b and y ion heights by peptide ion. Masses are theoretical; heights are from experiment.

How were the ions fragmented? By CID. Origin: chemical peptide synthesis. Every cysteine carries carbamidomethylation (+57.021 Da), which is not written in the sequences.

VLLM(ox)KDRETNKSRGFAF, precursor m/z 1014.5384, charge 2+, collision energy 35
326.244:0.004 <b3>
441.213:0.022 <y4>
473.279:0.043 <b4>
514.270:0.009 <y9 2+>
551.800:0.012 <b9 2+>
597.314:0.105 <y5>
601.374:0.020 <b5>
656.841:0.815 <y11 2+>
672.869:0.009 <b11 2+>
684.346:0.197 <y6>
714.355:0.061 <y12 2+>
716.385:0.300 <b12 2+>
716.401:0.300 <b6>
778.402:0.343 <y13 2+>
794.435:0.212 <b13 2+>
812.441:0.105 <y7>
851.920:0.065 <y14 2+>
872.502:0.024 <b7>
908.462:0.050 <y15 2+>
926.484:0.138 <y8>
931.999:0.413 <b16 2+>
965.004:0.796 <y16 2+>
1001.545:0.086 <b8>
1027.532:0.349 <y9>
1102.593:0.019 <b9>
1156.575:0.197 <y10>
1216.635:0.032 <b10>
1312.676:1.000 <y11>
1344.730:0.154 <b11>
1427.703:0.056 <y12>
1431.762:0.007 <b12>
1644.885:0.041 <b14>

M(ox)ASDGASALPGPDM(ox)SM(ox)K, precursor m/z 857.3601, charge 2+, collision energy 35
294.148:0.001 <y2>
306.112:0.003 <b3>
381.180:0.004 <y3>
421.139:0.015 <b4>
478.160:0.003 <b5>
504.230:0.002 <y9 2+>
528.216:0.017 <y4>
549.197:0.016 <b6>
583.265:0.003 <y11 2+>
636.229:0.012 <b7>
643.243:0.014 <y5>
647.294:0.001 <y13 2+>
707.266:0.060 <b8>
740.295:0.026 <y6>
748.324:0.024 <y15 2+>
783.842:0.001 <y16 2+>
797.317:0.031 <y7>
820.351:0.371 <b9>
894.370:1.000 <y8>
917.403:0.009 <b10>
974.425:0.015 <b11>
1007.454:0.179 <y9>
1071.478:0.001 <b12>
1078.491:0.053 <y10>
1165.523:0.077 <y11>
1186.505:0.012 <b13>
1236.560:0.010 <y12>
1293.581:0.031 <y13>
1333.540:0.007 <b14>
1408.608:0.015 <y14>
1420.572:0.003 <b15>
1495.640:0.007 <y15>
1566.677:0.001 <y16>
1567.607:0.005 <b16>

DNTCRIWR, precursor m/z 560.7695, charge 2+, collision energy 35
175.119:0.030 <y1>
230.077:0.011 <b2>
315.695:0.004 <y4 2+>
324.132:0.001 <b5 2+>
331.125:0.007 <b3>
361.198:0.041 <y2>
380.674:0.001 <b6 2+>
395.711:0.012 <y5 2+>
446.235:0.026 <y6 2+>
473.714:0.004 <b7 2+>
474.282:0.037 <y3>
491.155:0.004 <b4>
503.256:1.000 <y7 2+>
630.383:0.008 <y4>
647.257:0.023 <b5>
760.341:0.031 <b6>
790.414:0.002 <y5>
891.462:0.001 <y6>
946.420:0.065 <b7>
1005.505:0.001 <y7>

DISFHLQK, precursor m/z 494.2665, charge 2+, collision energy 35
147.113:0.023 <y1>
229.118:0.147 <b2>
263.161:0.020 <y4 2+>
275.171:0.047 <y2>
316.150:0.048 <b3>
336.695:0.015 <y5 2+>
357.184:0.009 <b6 2+>
380.211:0.542 <y6 2+>
388.255:0.102 <y3>
421.214:0.006 <b7 2+>
436.753:0.223 <y7 2+>
463.219:0.020 <b4>
525.314:0.178 <y4>
600.278:0.069 <b5>
672.383:0.196 <y5>
713.362:0.122 <b6>
759.415:1.000 <y6>
841.420:0.167 <b7>
872.499:0.002 <y7>

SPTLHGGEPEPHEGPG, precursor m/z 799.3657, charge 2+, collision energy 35
230.114:0.004 <y3>
286.140:0.013 <b3>
359.156:0.041 <y4>
399.224:0.037 <b4>
410.185:0.007 <y8 2+>
438.714:0.008 <b9 2+>
496.215:0.042 <y5>
503.217:0.006 <y10 2+>
503.235:0.006 <b10 2+>
536.283:0.190 <b5>
551.762:0.016 <b11 2+>
593.268:1.000 <y6>
593.304:1.000 <b6>
600.257:0.237 <y12 2+>
620.291:0.192 <b12 2+>
650.326:0.059 <b7>
656.799:0.160 <y13 2+>
684.813:0.729 <b13 2+>
707.323:0.292 <y14 2+>
713.323:0.633 <b14 2+>
722.310:0.023 <y7>
755.850:0.060 <y15 2+>
761.850:0.093 <b15 2+>
779.368:0.598 <b8>
819.363:0.485 <y8>
876.421:0.021 <b9>
948.406:0.022 <y9>
1005.427:1.000 <y10>
1005.464:1.000 <b10>
1062.449:0.507 <y11>
1102.516:0.029 <b11>
1199.508:0.248 <y12>
1239.575:0.147 <b12>
1312.592:0.023 <y13>
1368.618:0.031 <b13>
1413.639:0.018 <y14>
1425.639:0.033 <b14>

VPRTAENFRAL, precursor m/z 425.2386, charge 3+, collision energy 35
132.102:0.015 <y1>
180.124:0.001 <y3 2+>
203.139:0.020 <y2>
227.642:0.007 <b4 2+>
359.240:0.162 <y3>
375.201:0.025 <y6 2+>
410.719:0.071 <y7 2+>
454.277:0.009 <b4>
458.238:0.032 <b8 2+>
461.243:0.004 <y8 2+>
506.309:0.467 <y4>
525.314:0.088 <b5>
571.807:0.122 <b10 2+>
587.820:1.000 <y10 2+>
620.352:0.299 <y5>
654.357:0.116 <b6>
749.394:0.021 <y6>
768.400:0.026 <b7>
820.431:0.001 <y7>
915.468:0.001 <b8>
921.479:0.001 <y8>

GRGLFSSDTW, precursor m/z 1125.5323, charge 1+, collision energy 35
384.235:0.004 <b4>
421.172:0.001 <y3>
508.204:0.001 <y4>
531.304:0.010 <b5>
595.236:0.003 <y5>
618.336:0.009 <b6>
705.368:0.015 <b7>
742.304:0.004 <y6>
820.395:1.000 <b8>
855.388:0.003 <y7>
912.410:0.004 <y8>
921.442:0.045 <b9>
1068.511:0.007 <y9>

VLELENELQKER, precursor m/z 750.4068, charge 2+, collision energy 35
213.160:0.040 <b2>
304.162:0.216 <y2>
342.202:0.206 <b3>
401.725:0.002 <y6 2+>
432.257:0.315 <y3>
455.286:0.083 <b4>
458.746:0.104 <y7 2+>
523.267:0.076 <y8 2+>
560.315:0.358 <y4>
579.809:0.747 <y9 2+>
584.329:0.085 <b5>
644.331:0.801 <y10 2+>
663.351:0.011 <b11 2+>
673.399:0.511 <y5>
698.372:0.056 <b6>
700.873:0.448 <y11 2+>
802.442:0.301 <y6>
827.415:0.133 <b7>
916.485:1.000 <y7>
940.499:0.074 <b8>
1045.527:0.907 <y8>
1068.557:0.107 <b9>
1158.611:0.472 <y9>
1196.652:0.040 <b10>
1287.654:0.381 <y10>
1325.695:0.250 <b11>
1400.738:0.013 <y11>

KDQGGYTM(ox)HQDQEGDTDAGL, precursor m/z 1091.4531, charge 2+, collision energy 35
372.188:0.010 <b3>
375.187:0.007 <y4>
429.209:0.007 <b4>
476.235:0.046 <y5>
486.231:0.010 <b5>
581.751:0.001 <b10 2+>
591.262:0.008 <y6>
639.264:0.023 <b11 2+>
643.268:0.003 <y12 2+>
648.284:0.057 <y7>
649.294:0.068 <b6>
703.294:0.023 <b12 2+>
750.342:0.059 <b7>
767.815:0.041 <b13 2+>
777.326:0.062 <y8>
796.326:0.029 <b14 2+>
853.839:0.405 <b15 2+>
897.377:0.084 <b8>
904.363:0.117 <b16 2+>
905.385:0.182 <y9>
961.877:1.000 <b17 2+>
969.892:0.063 <y18 2+>
997.395:0.486 <b18 2+>
1020.412:0.054 <y10>
1025.906:0.252 <b19 2+>
1027.406:0.088 <y19 2+>
1034.436:0.170 <b9>
1148.470:0.047 <y11>
1162.495:0.114 <b10>
1277.521:0.267 <b11>
1285.529:0.139 <y12>
1405.580:0.073 <b12>
1432.564:0.039 <y13>
1533.612:0.059 <y14>
1534.623:0.165 <b13>
1591.644:0.019 <b14>
1696.676:0.014 <y15>
1706.671:0.080 <b15>
1753.697:0.010 <y16>
1807.719:0.001 <b16>
1810.719:0.020 <y17>
1922.746:0.020 <b17>
1938.777:0.003 <y18>

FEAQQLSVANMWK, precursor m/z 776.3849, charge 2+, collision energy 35
277.118:0.137 <b2>
333.192:0.112 <y2>
348.155:0.091 <b3>
418.210:0.006 <y7 2+>
464.233:0.096 <y3>
476.214:0.098 <b4>
538.781:0.020 <y9 2+>
578.276:0.324 <y4>
602.811:0.031 <y10 2+>
604.273:0.162 <b5>
638.329:0.159 <y11 2+>
649.313:0.527 <y5>
702.851:0.026 <y12 2+>
717.357:0.301 <b6>
748.381:0.580 <y6>
804.389:0.060 <b7>
835.413:1.000 <y7>
903.457:0.132 <b8>
948.497:0.578 <y8>
974.494:0.121 <b9>
1076.556:0.402 <y9>
1088.537:0.068 <b10>
1204.614:0.109 <y10>
1219.578:0.126 <b11>
1275.651:0.237 <y11>
1404.694:0.017 <y12>
1405.657:0.105 <b12>